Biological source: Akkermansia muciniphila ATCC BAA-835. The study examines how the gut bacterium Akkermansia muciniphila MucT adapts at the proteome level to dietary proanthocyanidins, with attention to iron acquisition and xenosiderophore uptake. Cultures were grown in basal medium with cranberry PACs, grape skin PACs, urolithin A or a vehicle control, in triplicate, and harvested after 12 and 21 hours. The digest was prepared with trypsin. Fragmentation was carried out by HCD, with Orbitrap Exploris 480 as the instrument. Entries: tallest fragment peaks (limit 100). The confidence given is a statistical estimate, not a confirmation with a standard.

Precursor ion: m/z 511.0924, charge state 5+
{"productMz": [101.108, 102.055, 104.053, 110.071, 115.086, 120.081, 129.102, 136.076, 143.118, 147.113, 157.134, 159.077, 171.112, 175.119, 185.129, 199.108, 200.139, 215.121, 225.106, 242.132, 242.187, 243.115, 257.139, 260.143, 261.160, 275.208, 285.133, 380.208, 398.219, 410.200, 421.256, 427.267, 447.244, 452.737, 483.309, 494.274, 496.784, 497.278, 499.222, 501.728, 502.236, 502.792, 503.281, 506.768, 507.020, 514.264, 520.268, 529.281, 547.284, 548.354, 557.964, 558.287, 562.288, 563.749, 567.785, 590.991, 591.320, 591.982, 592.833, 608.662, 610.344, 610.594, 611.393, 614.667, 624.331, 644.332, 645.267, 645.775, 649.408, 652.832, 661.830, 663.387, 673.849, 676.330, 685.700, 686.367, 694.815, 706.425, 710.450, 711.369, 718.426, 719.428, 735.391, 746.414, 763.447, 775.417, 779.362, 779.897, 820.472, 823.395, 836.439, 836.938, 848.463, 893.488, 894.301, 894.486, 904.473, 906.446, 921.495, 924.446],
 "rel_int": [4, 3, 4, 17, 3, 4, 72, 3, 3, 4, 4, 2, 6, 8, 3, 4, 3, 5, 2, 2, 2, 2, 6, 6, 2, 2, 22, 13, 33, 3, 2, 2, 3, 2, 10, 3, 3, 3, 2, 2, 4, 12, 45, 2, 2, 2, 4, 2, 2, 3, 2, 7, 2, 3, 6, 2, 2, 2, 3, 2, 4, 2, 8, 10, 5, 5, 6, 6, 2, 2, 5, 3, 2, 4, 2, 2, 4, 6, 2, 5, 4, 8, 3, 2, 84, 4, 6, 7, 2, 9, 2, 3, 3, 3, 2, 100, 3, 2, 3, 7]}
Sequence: LAKLAGGVAVIHVGAATETEMKEKK
ID confidence: fairly high, 90%
Mods: none
Theoretical neutral mass: 2550.4203 Da
Precursor mass error: +2.1 ppm
Share of listed intensity explained: 26%
Bonds covered: 14 of 24
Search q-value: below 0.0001
Protein match: Chaperonin GroEL (groEL, B2UKV8)
Position in protein: 368-392
Species: Akkermansia muciniphila
Residues whose order the peaks leave open: L1-A2, K3-A5, G14-A16, T17-E18, T19-E20, M21-E23
Annotation:
mz,ion
147.113,y_1
275.208,y_2
663.387,y_5
893.488,y_7
447.244,y_7^2+
562.288,y_9^2+
661.830,y_12^2+
711.369,y_13^2+
779.897,y_14^2+
520.268,y_14^3+
836.439,y_15^2+
557.964,y_15^3+
590.991,y_16^3+
921.495,y_17^2+
614.667,y_17^3+
685.700,y_20^3+
185.129,b_2
611.393,b_7
710.450,b_8
129.102,y_1-H2O
652.832,y_12-H2O^2+
706.425,b_16-NH3^2+
157.134,a_2
101.108,K immonium
102.055,E immonium
104.053,M immonium
110.071,H immonium
836.938,y_15^2+ isotope
Likely co-fragmented peptide: KMGGTFILR, 2+, precursor 511.79. Ions: y_1 175.119, b_2 260.143, y_4 548.354, y_5 649.408, b_7 735.391, y_7 763.447, y_8 894.486